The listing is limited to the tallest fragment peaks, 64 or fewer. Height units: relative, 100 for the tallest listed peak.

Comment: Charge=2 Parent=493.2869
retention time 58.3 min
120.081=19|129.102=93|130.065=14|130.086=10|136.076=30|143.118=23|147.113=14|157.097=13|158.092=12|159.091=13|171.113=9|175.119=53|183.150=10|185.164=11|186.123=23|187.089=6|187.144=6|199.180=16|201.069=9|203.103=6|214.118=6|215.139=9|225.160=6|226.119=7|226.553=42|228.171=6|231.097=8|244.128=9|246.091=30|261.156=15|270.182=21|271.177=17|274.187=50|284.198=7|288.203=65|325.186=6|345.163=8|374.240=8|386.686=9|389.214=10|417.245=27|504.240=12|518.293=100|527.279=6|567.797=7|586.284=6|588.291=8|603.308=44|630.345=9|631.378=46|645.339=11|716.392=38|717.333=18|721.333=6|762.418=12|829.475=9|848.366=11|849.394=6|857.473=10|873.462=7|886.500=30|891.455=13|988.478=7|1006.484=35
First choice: VGLLVDDVR (confident, 99%)
Elemental formula: C43H76N12O14
Explained intensity: 33%
Bond coverage: 8 of 8
From protein: Chemotaxis signal transduction protein (Ferpe_1035, H9UCA0)
Organism: Fervidobacterium pennivorans
Residues whose order the peaks leave open: none
Explained peaks: {"129.102": "a2", "157.097": "b2", "158.092": "y1-NH3", "175.119": "y1", "270.182": "b3", "274.187": "y2", "284.198": "GLL internal", "389.214": "y3", "504.240": "y4", "586.284": "y5-NH3", "603.308": "y5", "716.392": "y6", "829.475": "y7", "886.500": "y8"}
Probable co-eluting peptide: MNVKDEMLTELR (3+, m/z 493.58): b2 246.091, y2 288.203, y3 417.245, y4 518.293, y5 631.378, y6 762.418, b7 848.366, y7 891.455, y8 1006.484

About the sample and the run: The origin of the sample is Fervidobacterium pennivorans DSM 9078. Conditions of this sample: strain: DSM 9078; genome: CP003260. Digestion was done with trypsin. The mass spectrometer used for acquisition was Orbitrap Exploris 480.